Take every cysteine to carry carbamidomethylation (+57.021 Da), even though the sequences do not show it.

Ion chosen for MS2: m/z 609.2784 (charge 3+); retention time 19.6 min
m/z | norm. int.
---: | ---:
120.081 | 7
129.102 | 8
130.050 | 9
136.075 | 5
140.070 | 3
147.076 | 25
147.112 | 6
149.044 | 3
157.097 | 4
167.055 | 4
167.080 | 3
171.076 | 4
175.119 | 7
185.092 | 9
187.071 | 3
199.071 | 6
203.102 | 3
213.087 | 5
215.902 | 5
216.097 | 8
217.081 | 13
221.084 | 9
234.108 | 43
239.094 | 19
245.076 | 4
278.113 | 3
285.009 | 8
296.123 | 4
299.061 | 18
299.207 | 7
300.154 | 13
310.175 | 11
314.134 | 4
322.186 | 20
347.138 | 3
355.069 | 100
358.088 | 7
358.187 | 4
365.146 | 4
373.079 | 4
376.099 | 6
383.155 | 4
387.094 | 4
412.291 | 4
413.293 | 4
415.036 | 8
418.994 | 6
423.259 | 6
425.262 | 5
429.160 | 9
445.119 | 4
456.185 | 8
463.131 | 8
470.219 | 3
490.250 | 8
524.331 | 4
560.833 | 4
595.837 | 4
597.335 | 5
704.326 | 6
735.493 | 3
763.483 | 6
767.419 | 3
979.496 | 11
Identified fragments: y_1 +R 175.119, y_3 +HL 425.262, y_4 +V 524.331, y_6 +NE 767.419, y_8 +PD 979.496, y_8 2+ 490.250, y_12 2+ 704.326, b_2-H2O 213.087, b_3-H2O 314.134, a_2 203.102
Possible sequences:
- ETTSPSEDPDNEVHLR (highly likely)
Mods: none; Precursor mass error: +0.4 ppm; Intensity explained: 10%; Backbone bonds with an ion: 6 of 15; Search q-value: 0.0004; Source protein: Ectonucleoside triphosphate diphosphohydrolase 2 (Entpd2, O55026); Order taken from the database: E1-S4, P5-D8, P9-D10, N11-E12, H14-L15

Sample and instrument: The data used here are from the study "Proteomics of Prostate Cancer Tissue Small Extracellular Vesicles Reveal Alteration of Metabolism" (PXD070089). The sample was taken from Mus musculus. Sample details: material: prostate tissue small extracellular vesicles; extract: ultracentrifugation with iodixanol density cushion. The protease here was trypsin. Recorded with HCD fragmentation (instrument: Q Exactive HF).